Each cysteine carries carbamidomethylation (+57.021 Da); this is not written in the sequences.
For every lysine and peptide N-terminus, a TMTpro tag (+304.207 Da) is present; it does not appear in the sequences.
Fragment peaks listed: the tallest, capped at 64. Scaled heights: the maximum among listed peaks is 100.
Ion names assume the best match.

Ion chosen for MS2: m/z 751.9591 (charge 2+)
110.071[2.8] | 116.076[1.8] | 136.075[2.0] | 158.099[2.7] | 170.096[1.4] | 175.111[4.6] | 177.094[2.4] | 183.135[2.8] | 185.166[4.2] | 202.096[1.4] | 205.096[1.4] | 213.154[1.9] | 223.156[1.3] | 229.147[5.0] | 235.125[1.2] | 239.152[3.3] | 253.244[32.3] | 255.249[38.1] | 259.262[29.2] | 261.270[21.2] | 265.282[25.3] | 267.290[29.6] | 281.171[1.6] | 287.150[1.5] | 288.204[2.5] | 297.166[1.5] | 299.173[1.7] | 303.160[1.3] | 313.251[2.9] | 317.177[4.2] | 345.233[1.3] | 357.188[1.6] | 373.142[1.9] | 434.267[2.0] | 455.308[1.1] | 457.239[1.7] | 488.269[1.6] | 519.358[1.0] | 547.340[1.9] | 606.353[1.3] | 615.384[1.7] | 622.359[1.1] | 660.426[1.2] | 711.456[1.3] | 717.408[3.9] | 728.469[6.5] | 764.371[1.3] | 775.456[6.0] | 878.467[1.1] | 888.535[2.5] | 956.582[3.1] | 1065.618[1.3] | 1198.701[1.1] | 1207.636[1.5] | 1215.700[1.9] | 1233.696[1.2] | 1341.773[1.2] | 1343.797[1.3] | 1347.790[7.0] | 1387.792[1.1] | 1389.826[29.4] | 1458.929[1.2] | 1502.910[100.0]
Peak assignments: 288.204 = y2+, 615.384 = y5+, 728.469 = y6+, 956.582 = y8+, 547.340 = b2+, 660.426 = b3+, 775.456 = b4+, 888.535 = b5+, 1502.910 = precursor+
Candidate: EIIDLVLDRI
ID confidence: 0.75
Could also be: other (0.25)

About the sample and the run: Biological source: Cricetulus griseus. Sample details: run type: fraction series; strain: CHO-K1 GS; material: cells; extract: tryptic peptides, high pH reversed-phase fraction; fraction: fraction 2. The sample was digested using trypsin. The measurements were made on timsTOF Pro.